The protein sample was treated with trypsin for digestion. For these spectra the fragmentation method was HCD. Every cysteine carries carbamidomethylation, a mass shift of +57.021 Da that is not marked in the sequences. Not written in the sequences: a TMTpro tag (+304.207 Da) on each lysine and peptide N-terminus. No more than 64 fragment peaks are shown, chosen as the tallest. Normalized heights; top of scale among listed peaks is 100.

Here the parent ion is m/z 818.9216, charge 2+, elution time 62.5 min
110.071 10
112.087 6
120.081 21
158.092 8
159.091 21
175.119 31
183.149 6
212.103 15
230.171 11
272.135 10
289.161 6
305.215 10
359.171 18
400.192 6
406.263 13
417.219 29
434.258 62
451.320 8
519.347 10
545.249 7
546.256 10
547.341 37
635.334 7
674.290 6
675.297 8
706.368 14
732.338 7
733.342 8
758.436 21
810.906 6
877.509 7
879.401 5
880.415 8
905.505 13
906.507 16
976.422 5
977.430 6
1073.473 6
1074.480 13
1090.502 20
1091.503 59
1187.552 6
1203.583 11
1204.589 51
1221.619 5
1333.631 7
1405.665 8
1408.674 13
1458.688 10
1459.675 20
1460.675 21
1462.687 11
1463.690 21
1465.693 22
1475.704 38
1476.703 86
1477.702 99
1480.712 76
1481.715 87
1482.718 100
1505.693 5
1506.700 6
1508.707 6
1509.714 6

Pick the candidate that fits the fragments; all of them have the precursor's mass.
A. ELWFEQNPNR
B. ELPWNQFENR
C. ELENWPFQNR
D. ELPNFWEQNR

D
Ion types: b and y; matched: 6 for A, 6 for B, 7 for C and 12 for D.

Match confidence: secure
Fragment assignments:
ion	m/z
imm R-NH3	112.087
imm F	120.081
y1-NH3	158.092
imm W	159.091
y1	175.119
y2-NH3	272.135
y2	289.161
tag ion	305.215
int. PNF	359.171
y3-NH3	400.192
a1	406.263
y3	417.219
b1	434.258
a2	519.347
int. PNFW	545.249
y4	546.256
b2	547.341
int. PNFWE	674.290
y5	732.338
b4	758.436
a5	877.509
y6	879.401
b5	905.505
y7-NH3	976.422
y7-NH3 isotope	977.430
y8-NH3	1073.473
y8	1090.502
y9	1203.583